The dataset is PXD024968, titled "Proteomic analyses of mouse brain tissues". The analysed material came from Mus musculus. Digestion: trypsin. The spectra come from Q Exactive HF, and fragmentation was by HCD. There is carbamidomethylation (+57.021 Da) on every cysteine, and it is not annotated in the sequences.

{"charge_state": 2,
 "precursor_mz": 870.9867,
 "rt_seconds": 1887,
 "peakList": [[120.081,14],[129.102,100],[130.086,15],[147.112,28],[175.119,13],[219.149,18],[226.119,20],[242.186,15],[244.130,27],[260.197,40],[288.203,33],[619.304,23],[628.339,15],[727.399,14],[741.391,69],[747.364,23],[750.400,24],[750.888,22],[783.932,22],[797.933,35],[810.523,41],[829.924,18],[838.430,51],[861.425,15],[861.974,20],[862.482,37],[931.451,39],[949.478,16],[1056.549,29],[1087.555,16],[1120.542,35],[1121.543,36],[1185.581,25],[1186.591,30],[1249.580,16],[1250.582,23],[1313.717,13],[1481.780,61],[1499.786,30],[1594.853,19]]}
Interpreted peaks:
147.11,y1 +K
260.20,y2 +I
747.36,y6
931.45,y8 +PS
1087.56,y9 +R
1313.72,y11 +LL
1499.79,y13 +GE
750.40,y13²⁺
242.19,b2 +LK
810.52,b7
1481.78,b13
741.39,b13²⁺
1594.85,b14 +I
797.93,b14²⁺
129.10,y1-H2O
130.09,y1-NH3
861.97,parent-H2O²⁺
862.48,parent-NH3²⁺
Rank 1: LKGELLRPSPTCEIK
Confidence: very strong
Other possibilities: none
Modifications: only the fixed ones; Monoisotopic mass: 1739.9604 Da; Bond coverage: 7 of 14; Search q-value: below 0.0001; Source protein: Titin (Ttn, A2ASS6); Observed mass: 1739.959 Da; Order not fixed by the main ion series: L1-K2, G3-E4, P8-S9, P10-E13